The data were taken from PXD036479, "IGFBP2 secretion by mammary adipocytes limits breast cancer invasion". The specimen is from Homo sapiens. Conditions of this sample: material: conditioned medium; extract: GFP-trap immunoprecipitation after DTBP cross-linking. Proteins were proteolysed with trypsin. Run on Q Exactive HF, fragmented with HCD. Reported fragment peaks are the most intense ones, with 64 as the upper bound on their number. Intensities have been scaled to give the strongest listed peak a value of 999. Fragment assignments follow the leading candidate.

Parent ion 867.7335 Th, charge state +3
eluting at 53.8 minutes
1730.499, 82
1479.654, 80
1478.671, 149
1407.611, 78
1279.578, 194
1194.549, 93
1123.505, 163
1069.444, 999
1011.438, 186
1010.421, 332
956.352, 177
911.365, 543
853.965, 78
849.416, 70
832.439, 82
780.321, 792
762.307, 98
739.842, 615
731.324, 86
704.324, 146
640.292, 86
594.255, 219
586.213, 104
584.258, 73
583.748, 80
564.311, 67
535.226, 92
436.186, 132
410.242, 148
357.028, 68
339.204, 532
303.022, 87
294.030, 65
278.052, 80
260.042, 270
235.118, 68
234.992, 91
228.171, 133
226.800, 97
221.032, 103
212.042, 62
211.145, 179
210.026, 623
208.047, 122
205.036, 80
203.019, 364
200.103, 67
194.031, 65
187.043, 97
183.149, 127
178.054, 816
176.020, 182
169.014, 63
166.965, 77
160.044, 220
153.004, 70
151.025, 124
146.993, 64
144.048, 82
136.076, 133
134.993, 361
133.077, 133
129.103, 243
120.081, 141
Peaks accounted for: nothing assigned
Sequence: unidentified